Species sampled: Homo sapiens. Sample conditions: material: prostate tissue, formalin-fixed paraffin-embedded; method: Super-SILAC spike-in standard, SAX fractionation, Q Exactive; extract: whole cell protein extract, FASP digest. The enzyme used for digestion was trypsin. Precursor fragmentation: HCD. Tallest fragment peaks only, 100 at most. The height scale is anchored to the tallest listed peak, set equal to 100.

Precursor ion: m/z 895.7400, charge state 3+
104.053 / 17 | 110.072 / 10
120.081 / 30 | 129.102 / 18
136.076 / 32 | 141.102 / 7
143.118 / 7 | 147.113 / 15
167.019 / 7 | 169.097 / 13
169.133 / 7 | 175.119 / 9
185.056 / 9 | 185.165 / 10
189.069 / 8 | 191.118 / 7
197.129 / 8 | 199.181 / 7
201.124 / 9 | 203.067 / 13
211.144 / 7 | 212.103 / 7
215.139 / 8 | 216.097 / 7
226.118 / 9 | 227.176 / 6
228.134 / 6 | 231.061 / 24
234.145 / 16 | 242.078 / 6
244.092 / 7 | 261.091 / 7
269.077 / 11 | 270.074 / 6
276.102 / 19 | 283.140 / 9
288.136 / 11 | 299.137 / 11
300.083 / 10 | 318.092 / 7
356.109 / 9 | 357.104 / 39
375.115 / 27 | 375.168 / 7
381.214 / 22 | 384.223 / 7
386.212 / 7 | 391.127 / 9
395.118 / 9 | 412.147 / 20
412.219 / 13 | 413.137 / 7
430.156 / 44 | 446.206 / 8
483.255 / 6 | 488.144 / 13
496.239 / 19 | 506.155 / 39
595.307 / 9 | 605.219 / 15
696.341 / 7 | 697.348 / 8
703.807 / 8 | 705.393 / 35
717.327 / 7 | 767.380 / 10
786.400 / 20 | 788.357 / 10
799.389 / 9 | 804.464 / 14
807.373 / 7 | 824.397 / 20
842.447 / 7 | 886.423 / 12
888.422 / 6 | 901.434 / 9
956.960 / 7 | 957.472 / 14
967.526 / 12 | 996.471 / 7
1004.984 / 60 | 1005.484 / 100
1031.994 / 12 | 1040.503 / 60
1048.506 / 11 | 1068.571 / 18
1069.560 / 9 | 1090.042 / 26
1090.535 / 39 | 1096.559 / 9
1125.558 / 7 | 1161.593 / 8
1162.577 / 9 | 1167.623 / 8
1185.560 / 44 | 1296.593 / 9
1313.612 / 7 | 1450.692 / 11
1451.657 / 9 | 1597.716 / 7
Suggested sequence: DDSGMVAPSNIFHQPMASGFVDFSK via the M+1 peak, fairly high
Modifications: none
Formula: C118H174N30O38S2
Taxon: Homo sapiens
Neutral mass: 2684.198 Da (M+1 peak)
Order not shown by the fragments: P8-F12, P15-M16, G19-F20
Fragment annotation: [(147.113, "y1"), (234.145, "y2"), (381.214, "y3"), (496.239, "y4"), (595.307, "y5"), (799.389, "y7"), (886.423, "y8"), (957.472, "y9"), (1185.560, "y11"), (1313.612, "y12"), (1450.692, "y13"), (1004.984, "y18++"), (1040.503, "y19++"), (1090.042, "y20++"), (231.061, "b2"), (318.092, "b3"), (375.115, "b4"), (506.155, "b5"), (605.219, "b6"), (129.102, "y1-H2O"), (1296.593, "y12-NH3"), (717.327, "y13-NH3++"), (996.471, "y18-NH3++"), (1031.994, "y19-NH3++"), (300.083, "b3-H2O"), (357.104, "b4-H2O"), (488.144, "b5-H2O"), (203.067, "a2"), (141.102, "internal AP-CO"), (169.097, "internal AP"), (189.069, "internal GM"), (216.097, "internal ASG"), (226.118, "internal QP"), (228.134, "internal NI"), (276.102, "internal SGM"), (288.136, "internal GMV"), (299.137, "internal PSN"), (375.168, "internal SGMV"), (391.127, "internal DSGM"), (412.219, "internal PSNI"), (696.341, "internal PSNIFH"), (104.053, "Imm-M"), (110.072, "Imm-H"), (120.081, "Imm-F"), (697.348, "internal PSNIFH isotope"), (1005.484, "y18++ isotope"), (1090.535, "y20++ isotope")]